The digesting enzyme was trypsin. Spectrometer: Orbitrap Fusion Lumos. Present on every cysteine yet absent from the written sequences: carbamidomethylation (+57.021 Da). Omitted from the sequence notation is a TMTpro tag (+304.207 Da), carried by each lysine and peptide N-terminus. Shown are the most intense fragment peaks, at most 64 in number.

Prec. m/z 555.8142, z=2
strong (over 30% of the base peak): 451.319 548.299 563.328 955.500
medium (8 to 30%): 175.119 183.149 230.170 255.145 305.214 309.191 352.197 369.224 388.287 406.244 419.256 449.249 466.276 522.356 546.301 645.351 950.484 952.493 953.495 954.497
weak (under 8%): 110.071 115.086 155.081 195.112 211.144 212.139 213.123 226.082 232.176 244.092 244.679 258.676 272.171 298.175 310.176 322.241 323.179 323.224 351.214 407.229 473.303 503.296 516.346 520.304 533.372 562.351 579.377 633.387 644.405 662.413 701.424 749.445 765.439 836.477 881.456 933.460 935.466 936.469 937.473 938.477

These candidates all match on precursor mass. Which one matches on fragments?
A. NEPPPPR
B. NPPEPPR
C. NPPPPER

A, which is NEPPPPR.

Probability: 99%
Ion assignments:
y(5) 563.328
b(2) 548.299
y(5)-NH3 546.301
whole tag 305.214
y(3)-NH3 352.197
y(4)-NH3 449.249
b(1) 419.256
y(1) 175.119
y(4) 466.276
y(2)-NH3 255.145
y(3) 369.224
b(3) 645.351
a(2) 520.304
y(3)-H2O 351.214
y(2) 272.171